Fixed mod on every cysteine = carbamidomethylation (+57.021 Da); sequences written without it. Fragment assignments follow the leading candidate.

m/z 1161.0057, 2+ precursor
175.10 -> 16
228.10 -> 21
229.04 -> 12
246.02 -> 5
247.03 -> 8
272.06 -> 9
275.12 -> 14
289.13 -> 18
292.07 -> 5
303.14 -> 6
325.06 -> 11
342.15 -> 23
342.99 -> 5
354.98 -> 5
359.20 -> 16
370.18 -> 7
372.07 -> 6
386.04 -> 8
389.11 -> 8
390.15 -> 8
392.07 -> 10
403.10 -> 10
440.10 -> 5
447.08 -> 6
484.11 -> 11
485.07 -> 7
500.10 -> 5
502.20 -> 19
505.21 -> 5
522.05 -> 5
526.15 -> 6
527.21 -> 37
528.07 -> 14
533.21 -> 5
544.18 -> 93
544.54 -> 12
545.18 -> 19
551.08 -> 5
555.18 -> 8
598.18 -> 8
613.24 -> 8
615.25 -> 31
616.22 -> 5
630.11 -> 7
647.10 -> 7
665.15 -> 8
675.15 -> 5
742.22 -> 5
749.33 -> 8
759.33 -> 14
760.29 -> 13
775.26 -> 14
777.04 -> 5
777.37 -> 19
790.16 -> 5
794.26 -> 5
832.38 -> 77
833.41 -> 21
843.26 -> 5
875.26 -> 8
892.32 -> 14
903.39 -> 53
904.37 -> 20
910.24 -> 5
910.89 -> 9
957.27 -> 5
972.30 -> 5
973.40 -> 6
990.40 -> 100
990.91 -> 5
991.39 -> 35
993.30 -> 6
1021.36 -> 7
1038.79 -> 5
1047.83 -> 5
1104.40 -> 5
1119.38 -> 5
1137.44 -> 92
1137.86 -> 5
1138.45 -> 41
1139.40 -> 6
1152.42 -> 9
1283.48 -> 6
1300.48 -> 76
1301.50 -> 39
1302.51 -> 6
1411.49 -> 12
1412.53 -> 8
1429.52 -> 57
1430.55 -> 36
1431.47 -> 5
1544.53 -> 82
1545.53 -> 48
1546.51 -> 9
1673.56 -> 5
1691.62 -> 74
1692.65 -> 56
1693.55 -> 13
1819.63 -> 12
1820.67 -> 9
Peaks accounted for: 175.10 y(1) +R | 303.14 y(2) +Q | 390.15 y(3) +S | 447.08 y(4) +G | 544.18 y(5) +P | 615.25 y(6) +A | 775.26 y(7) +C | 832.38 y(8) +G | 903.39 y(9) +A | 990.40 y(10) +S | 1137.44 y(11) +F | 1300.48 y(12) +Y | 1429.52 y(13) +E | 1544.53 y(14) +D | 1691.62 y(15) +F | 1819.63 y(16) +K | 910.89 y(16)^2 | 1104.40 y(19)^2 +NNC | 228.10 b(2) +IN | 342.15 b(3) +N | 502.20 b(4) +C | 630.11 b(5) +K | 777.37 b(6) +F | 892.32 b(7) +D | 1021.36 b(8) +E | 372.07 y(3)-18 | 526.15 y(5)-18 | 527.21 y(5)-17 | 598.18 y(6)-17 | 972.30 y(10)-18 | 973.40 y(10)-17 | 1119.38 y(11)-18 | 1283.48 y(12)-17 | 1411.49 y(13)-18 | 1673.56 y(15)-18 | 325.06 b(3)-17 | 484.11 b(4)-18 | 613.24 b(5)-17 | 759.33 b(6)-18 | 875.26 b(7)-17 | 749.33 a(6) | 993.30 a(8) | 528.07 y(5)-17 isotope | 616.22 y(6) isotope | 833.41 y(8) isotope | 904.37 y(9) isotope | 1301.50 y(12) isotope | 1430.55 y(13) isotope | 1545.53 y(14) isotope | 1692.65 y(15) isotope | 1820.67 y(16) isotope
Suggested sequence: INNCKFDEYFSAGCAPGSQR, probability 0.99
Formula: C98H145N29O33S2 | Calculated monoisotopic mass: 2320.0001 Da | Mass error: -1.4 ppm | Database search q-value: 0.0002 | Order taken from the database: none

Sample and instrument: Protein digestion was performed with trypsin. Frag. method: HCD. Fragments were measured at unit resolution, so match them within 0.5 m/z.